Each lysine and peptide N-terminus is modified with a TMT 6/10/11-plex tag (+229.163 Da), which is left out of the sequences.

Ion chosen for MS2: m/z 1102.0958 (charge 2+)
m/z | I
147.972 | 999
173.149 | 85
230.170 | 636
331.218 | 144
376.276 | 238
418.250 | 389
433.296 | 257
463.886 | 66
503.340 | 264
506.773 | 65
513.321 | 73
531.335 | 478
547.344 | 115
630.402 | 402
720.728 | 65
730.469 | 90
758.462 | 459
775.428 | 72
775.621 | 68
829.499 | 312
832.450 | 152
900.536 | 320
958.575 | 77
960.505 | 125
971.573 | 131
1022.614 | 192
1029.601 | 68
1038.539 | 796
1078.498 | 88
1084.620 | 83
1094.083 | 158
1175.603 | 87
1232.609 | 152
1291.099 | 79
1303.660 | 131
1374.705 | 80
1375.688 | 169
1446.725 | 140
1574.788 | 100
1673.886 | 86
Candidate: TSIVQAAAGGGTGAGGGNNGK
Posterior probability: 0.99
Modified residues: only the fixed ones; Monoisotopic mass: 2202.1759 Da; Error: +0.5 ppm; Matched intensity: 60%; Backbone bonds with an ion: 15 of 20; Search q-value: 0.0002; Precursor neutral mass: 2202.177 Da; Order taken from the database: G10-T12, G13-A14, G16-N18
Fragment matches: 230.170 -> cleaved tag, 331.218 -> b1, 376.276 -> y1, 418.250 -> b2, 433.296 -> y2, 503.340 -> a3, 513.321 -> b3-H2O, 531.335 -> b3, 547.344 -> y3, 630.402 -> b4, 730.469 -> a5, 758.462 -> b5, 775.428 -> y6, 829.499 -> b6, 832.450 -> y7, 900.536 -> b7, 960.505 -> y9, 971.573 -> b8, 1175.603 -> y12, 1232.609 -> y13, 1303.660 -> y14, 1374.705 -> y15

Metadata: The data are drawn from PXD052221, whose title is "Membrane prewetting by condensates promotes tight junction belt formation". Material from Canis lupus familiaris was analysed. Time-resolved APEX2 proximity proteomics of ZO-1 in MDCK-II cells after a calcium switch, to follow how tight junction composition changes during belt assembly. Samples are compared with the calcium-depleted state (time zero) using TMT10plex labelling. Sample conditions: strain: MDCK-II. The digest was prepared with trypsin. For these measurements the instrument was Orbitrap Fusion Lumos.